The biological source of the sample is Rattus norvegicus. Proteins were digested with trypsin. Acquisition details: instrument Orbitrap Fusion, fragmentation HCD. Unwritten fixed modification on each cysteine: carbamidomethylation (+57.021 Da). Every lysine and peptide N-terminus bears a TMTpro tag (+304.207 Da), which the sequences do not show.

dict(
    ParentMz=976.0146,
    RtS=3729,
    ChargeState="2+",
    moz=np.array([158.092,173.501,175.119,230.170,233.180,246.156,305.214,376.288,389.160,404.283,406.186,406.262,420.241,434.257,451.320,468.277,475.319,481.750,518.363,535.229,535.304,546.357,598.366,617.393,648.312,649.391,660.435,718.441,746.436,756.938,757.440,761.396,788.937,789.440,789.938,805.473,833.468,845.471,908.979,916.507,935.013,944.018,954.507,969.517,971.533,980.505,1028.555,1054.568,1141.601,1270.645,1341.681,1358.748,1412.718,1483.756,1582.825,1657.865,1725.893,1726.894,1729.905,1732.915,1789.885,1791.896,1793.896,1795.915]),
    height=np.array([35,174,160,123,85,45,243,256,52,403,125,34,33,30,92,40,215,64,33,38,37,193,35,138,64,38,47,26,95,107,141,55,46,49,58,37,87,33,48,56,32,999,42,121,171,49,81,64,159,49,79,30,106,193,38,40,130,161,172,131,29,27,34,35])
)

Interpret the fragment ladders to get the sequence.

A neutral mass of 1950.015 Da follows from the precursor at m/z 976.0146 with charge 2+.

y ladder, read from the C-terminal end, beginning with water plus a proton (19.018):
y1 175.119: +156.101 = R
y2 246.156: +71.037 = A
y3 406.186: +160.030 = C(+57.02)
y4 535.229: +129.043 = E
y5 648.312: +113.083 = L/I
y6 761.396: +113.084 = L/I
y8 971.533: +210.137 = maybe L/I + P; order not shown
Going from the last y ion to the whole peptide (MH+): 979.49 = a gap of unknown composition

Beginning at a proton (1.007), read the b ions from the N-terminus:
b1 404.283: +403.276 = V with the terminal +304.21
b2 475.319: +71.036 = A
b3 546.357: +71.038 = A
b4 617.393: +71.036 = A
b5 746.436: +129.043 = E
b6 833.468: +87.032 = S
b7 980.505: +147.037 = M(+15.99)

These steps get as far as VAAAESM(ox)[gap 210.137]LLECAR, leaving the gaps open. Mass does not tell L from I, so L stands for either.

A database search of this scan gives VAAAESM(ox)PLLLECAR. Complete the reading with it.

PL weighs 210.137, for the gap of 210.137.
Total: 1950.024 Da calculated, 1950.015 Da from the precursor.

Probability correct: 99%
Annotation: 944.018 is prec-CH4SO^2+; 404.283 is b1; 376.288 is a1; 305.214 is tag ion; 475.319 is b2; 546.357 is b3; 1483.756 is y14-CH4SO; 971.533 is y8; 175.119 is y1; 1141.601 is y10-CH4SO; 617.393 is b4; 406.186 is y3; 1412.718 is y13-CH4SO; 746.436 is b5; 833.468 is b6; 1341.681 is y12-CH4SO; 648.312 is y5; 1054.568 is y9-CH4SO; 916.507 is b7-CH4SO; 761.396 is y6; 389.160 is y3-NH3; 1270.645 is y11-CH4SO; 980.505 is b7; 246.156 is y2; 954.507 is y8-NH3; 535.229 is y4; 805.473 is a6; 158.092 is y1-NH3; 518.363 is a3; 718.441 is a5